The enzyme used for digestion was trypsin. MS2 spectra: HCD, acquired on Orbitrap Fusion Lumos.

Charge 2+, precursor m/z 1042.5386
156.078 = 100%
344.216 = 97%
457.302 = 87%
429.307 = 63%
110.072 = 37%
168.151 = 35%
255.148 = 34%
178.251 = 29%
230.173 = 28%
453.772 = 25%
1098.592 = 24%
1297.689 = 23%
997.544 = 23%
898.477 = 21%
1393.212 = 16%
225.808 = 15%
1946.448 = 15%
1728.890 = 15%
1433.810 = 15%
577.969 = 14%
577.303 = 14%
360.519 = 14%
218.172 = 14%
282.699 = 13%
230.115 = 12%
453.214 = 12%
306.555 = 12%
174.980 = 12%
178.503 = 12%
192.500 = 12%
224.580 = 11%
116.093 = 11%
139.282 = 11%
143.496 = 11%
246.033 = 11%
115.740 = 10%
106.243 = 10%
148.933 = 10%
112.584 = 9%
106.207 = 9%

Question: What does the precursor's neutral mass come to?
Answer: 2083.063 Da, the result of (m/z minus 1.00728) times 2.

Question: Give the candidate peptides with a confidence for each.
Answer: [+229.1629]-NLPPSC[+57.0215]VTQATQGM[+15.9949]VVH
Estimated confidence: 99%

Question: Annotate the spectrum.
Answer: 110.07 = H immonium, 156.08 = y1, 230.12 = internal-TQ, 230.17 = intact tag, 255.15 = y2, 344.22 = b1, 429.31 = a2, 457.30 = b2, 898.48 = b6, 997.54 = b7, 1098.59 = b8, 1297.69 = b10